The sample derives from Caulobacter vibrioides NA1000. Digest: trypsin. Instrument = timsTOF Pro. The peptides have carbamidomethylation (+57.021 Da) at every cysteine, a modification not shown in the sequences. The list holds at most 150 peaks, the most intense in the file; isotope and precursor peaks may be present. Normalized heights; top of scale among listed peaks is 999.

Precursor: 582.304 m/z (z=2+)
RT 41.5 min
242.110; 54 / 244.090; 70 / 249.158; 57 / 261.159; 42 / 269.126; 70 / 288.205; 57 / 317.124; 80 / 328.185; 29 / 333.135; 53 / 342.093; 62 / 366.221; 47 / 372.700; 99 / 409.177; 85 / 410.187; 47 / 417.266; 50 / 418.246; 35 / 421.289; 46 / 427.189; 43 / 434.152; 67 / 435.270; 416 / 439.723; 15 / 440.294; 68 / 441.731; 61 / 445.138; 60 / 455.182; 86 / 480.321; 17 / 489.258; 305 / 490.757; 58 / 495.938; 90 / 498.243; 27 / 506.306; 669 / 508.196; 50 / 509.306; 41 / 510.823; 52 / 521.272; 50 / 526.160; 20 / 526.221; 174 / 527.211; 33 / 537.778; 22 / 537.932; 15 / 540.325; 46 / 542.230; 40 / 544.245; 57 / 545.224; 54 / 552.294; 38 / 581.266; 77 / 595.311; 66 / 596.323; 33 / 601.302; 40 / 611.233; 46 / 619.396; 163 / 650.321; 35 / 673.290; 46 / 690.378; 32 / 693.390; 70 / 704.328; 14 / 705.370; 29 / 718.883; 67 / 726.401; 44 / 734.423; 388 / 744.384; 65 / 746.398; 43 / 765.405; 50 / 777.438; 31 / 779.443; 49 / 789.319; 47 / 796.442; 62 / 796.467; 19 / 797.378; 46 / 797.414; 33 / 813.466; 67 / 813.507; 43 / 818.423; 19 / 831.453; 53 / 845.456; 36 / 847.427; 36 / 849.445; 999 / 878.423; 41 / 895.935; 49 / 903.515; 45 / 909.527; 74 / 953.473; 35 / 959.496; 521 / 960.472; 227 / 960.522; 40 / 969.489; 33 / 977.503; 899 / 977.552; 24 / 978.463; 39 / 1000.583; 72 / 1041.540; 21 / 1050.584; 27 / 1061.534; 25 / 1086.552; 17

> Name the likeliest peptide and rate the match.
SVQDDLAFLR
Est. probability: 99%

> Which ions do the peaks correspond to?
849.445 y7, 977.503 y8, 506.306 y4, 959.496 y8-H2O, 435.270 y3, 734.423 y6, 489.258 y8++, 960.472 y8-NH3, 619.396 y5, 288.205 y2, 545.224 b5, 831.453 y7-H2O, 417.266 y3-H2O, 261.159 internal FL, 418.246 y3-NH3, 527.211 b5-H2O